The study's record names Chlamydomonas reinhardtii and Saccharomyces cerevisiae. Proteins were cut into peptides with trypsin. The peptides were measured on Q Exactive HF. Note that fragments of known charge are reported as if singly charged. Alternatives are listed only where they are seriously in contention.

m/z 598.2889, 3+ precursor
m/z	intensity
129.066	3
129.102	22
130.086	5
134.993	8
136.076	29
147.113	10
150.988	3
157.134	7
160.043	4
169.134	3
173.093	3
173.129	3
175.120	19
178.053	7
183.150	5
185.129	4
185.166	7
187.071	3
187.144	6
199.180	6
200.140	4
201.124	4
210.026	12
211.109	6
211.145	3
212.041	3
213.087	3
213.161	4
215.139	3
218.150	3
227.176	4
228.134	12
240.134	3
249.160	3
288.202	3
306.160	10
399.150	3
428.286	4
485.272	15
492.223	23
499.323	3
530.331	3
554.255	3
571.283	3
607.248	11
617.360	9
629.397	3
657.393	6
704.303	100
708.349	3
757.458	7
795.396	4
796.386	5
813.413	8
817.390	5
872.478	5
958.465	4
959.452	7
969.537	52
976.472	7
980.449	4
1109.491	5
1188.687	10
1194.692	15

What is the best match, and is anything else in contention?
QKENAIEYLPDGEMR
Conf.: 99%
Alternative assignments: nothing close

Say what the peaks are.
  175.120 y1
  306.160 y2
  492.223 y4
  607.248 y5
  704.303 y6
  817.390 y7
  980.449 y8
  1109.491 y9
  571.283 b5
  813.413 b7
  976.472 b8
  240.134 b2-NH3
  554.255 b5-NH3
  795.396 b7-H2O
  796.386 b7-NH3
  958.465 b8-H2O
  959.452 b8-NH3
  157.134 AI-CO internal
  183.150 LP-CO internal
  185.129 AI internal
  187.071 GE internal
  211.145 LP internal
  213.087 PD internal
  399.150 PDGE internal
  136.076 Y immonium